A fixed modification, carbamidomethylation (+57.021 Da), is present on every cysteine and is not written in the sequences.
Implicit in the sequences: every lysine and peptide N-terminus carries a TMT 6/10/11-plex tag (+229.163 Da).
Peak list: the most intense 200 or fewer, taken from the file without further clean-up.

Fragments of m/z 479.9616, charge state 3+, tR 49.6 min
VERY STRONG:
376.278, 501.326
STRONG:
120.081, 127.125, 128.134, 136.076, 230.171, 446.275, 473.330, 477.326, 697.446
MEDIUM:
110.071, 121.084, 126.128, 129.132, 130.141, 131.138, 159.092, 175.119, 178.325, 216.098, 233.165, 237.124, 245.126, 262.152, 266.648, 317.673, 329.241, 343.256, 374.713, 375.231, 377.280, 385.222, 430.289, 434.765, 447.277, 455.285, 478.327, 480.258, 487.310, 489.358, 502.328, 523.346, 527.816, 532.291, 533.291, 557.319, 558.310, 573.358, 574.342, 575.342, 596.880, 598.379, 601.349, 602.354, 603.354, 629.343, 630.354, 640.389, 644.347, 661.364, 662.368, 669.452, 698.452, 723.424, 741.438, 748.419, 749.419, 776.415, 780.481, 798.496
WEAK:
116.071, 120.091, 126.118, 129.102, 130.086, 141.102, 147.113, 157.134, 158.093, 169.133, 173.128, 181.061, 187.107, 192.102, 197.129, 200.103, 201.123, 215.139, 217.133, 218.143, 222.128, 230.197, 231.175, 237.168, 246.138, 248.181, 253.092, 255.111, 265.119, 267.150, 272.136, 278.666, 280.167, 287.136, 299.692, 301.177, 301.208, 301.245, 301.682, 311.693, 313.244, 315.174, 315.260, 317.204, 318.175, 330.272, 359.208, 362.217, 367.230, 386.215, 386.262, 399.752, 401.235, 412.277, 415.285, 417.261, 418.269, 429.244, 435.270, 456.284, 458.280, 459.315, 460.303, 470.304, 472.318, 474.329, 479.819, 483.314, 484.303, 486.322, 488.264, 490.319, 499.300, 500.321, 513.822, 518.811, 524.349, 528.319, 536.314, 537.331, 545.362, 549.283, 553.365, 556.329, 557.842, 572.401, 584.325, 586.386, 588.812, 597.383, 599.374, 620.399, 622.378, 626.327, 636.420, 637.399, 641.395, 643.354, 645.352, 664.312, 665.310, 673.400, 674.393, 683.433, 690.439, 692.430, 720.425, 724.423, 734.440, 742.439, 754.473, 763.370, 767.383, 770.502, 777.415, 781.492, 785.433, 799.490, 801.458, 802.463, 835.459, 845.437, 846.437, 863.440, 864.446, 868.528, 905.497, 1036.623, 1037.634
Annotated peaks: 376.278 = y1, 477.326 = y2, 640.389 = y3, 741.438 = y4, 343.256 = b1, 430.289 = b2, 501.326 = b3, 598.379 = b4, 697.446 = b5, 798.496 = b6, 459.315 = y2-H2O, 460.303 = y2-NH3, 622.378 = y3-H2O, 311.693 = y3-H2O++, 723.424 = y4-H2O, 362.217 = y4-H2O++, 412.277 = b2-H2O, 483.314 = b3-H2O, 780.481 = b6-H2O, 315.260 = a1, 473.330 = a3, 669.452 = a5, 770.502 = a6, 169.133 = internal-PV-CO, 173.128 = internal-VT-CO, 197.129 = internal-PV, 201.123 = internal-VT, 237.124 = internal-TY-CO, 265.119 = internal-TY, 136.076 = immonium Y, 230.171 = intact tag, 126.118 = reporter ion, 126.128 = reporter ion, 127.125 = reporter ion, 128.134 = reporter ion, 129.132 = reporter ion, 130.141 = reporter ion, 131.138 = reporter ion, 231.175 = intact tag 13C, 377.280 = y1 13C, 474.329 = a3 13C, 478.327 = y2 13C, 502.328 = b3 13C, 641.395 = y3 13C, 698.452 = b5 13C, 724.423 = y4-H2O 13C, 742.439 = y4 13C
Call: LSAPVTYTK (99%)
Formula: C61[13C]8H114N12[15N]2O18
Calculated monoisotopic mass: 1436.8645 Da
Error: -1.0 ppm
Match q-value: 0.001
Protein's organism: Homo sapiens
Precursor neutral mass: 1436.863 Da
Stretches of unproven order: none

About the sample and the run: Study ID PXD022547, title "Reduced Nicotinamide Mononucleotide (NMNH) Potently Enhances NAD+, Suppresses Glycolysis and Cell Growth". The sample was taken from Homo sapiens. Conditions of this sample: material: cultured cells. Protease used: trypsin. Note that the data were acquired on Orbitrap Fusion Lumos with HCD fragmentation.